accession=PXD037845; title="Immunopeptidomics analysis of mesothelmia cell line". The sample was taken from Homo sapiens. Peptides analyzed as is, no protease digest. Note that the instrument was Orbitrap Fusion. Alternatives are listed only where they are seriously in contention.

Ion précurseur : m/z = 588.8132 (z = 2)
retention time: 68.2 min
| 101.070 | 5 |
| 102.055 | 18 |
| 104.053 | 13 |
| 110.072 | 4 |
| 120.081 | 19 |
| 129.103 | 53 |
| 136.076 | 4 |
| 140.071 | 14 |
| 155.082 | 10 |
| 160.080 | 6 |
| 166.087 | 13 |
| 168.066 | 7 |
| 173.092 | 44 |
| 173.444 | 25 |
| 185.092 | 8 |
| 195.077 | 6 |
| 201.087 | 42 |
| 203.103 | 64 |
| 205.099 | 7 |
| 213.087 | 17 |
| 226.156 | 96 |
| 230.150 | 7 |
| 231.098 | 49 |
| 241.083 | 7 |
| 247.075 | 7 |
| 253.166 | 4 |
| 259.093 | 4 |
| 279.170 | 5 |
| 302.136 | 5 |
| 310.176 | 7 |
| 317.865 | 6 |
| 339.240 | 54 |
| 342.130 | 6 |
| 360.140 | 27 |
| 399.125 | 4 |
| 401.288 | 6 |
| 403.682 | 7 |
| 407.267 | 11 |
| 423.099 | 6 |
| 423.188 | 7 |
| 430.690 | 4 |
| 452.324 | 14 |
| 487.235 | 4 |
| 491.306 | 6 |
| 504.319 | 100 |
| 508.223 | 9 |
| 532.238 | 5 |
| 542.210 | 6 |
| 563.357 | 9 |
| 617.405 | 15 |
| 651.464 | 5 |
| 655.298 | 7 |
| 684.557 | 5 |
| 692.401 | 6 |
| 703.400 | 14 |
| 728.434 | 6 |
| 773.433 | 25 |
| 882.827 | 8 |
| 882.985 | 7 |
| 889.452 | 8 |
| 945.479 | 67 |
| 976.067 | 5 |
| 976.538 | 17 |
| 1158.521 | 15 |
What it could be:
#1 AETEEIPKIF	very high, 99%
Elemental formula: C54H85N11O18; Neutral mass: 1175.612 Da; Residues the ladder does not order: A1-E2
Matched peaks:
- 102.055: imm. E
- 120.081: imm. F
- 166.087: y1
- 173.092: a2
- 201.087: b2
- 279.170: y2
- 302.136: b3
- 339.240: int(IPK)
- 342.130: int(ETE-H2O)
- 360.140: int(ETE)
- 407.267: y3
- 452.324: int(IPKI)
- 504.319: y4
- 542.210: b5-H2O
- 617.405: y5
- 655.298: b6-H2O
- 728.434: y6-H2O
- 976.538: y8